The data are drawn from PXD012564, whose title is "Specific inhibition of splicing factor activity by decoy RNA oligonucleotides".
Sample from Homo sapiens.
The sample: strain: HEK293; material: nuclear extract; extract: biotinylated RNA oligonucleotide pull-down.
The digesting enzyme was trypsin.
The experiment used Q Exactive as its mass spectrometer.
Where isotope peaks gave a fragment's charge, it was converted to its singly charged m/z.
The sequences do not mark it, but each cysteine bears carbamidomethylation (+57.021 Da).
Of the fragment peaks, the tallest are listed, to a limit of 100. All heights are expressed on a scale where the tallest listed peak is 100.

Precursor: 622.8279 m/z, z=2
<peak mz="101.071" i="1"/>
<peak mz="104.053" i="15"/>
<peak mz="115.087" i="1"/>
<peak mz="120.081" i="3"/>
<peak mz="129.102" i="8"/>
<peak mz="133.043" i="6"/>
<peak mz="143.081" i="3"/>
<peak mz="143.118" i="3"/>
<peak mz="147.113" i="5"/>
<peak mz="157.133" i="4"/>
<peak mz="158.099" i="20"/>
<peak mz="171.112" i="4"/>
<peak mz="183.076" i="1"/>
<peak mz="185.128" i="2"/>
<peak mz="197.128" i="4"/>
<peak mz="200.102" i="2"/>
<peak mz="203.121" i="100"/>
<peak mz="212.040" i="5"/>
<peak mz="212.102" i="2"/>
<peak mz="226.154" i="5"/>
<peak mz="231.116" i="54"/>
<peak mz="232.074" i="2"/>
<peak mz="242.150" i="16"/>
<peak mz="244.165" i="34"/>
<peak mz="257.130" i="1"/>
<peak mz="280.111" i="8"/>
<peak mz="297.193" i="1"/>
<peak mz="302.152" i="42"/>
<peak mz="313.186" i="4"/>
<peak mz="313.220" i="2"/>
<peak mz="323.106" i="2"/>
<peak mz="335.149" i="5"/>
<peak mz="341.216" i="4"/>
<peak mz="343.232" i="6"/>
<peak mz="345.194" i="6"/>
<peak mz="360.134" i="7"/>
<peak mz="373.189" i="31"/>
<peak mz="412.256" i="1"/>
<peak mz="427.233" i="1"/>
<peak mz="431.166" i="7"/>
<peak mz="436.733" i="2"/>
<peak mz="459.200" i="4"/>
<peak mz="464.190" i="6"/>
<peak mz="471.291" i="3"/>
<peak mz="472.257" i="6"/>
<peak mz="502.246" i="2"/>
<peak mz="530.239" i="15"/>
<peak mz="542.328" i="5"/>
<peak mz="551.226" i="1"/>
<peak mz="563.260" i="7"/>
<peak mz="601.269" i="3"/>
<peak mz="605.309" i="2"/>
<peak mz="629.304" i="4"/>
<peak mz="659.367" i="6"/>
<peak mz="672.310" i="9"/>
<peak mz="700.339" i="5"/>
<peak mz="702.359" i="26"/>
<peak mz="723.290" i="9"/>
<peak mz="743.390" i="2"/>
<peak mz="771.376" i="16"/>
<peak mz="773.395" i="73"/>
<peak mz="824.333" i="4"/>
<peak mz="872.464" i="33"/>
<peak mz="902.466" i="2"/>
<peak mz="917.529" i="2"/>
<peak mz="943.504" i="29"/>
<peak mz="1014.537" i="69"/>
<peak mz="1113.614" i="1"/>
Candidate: MVAAVACAQVPK
Match probability: 0.99
PTMs: only the fixed ones
Theoretical neutral mass: 1243.6417 Da
Error: -0.4 ppm
Matched intensity: 79%
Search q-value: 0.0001
Source protein: Methylcrotonoyl-CoA carboxylase beta chain, mitochondrial (MCCC2, Q9HCC0)
Order not fixed by the main ion series: none
Assigned peaks: a2 203.121; y7 773.395; y10 1014.537; b2 231.116; b3 302.152; y2 244.165; y8 872.464; b4 373.189; y9 943.504; y6 702.359; int VAA 242.150; immonium M 104.053; y1-H2O 129.102; int CAQ 360.134; a4 345.194; b5 472.257; immonium C(cam) 133.043; y3 343.232; y5 542.328; y1 147.113; y2-H2O 226.154; int VAAV 341.216; int CAQV 459.200; int VP 197.128; int VA 171.112; int AAVA 313.186; y4 471.291; int VA-CO 143.118; int AA 143.081; int AQ 200.102; int AC 232.074; y8 2+ 436.733; immonium Q 101.071; y11 1113.614; int AA-CO 115.087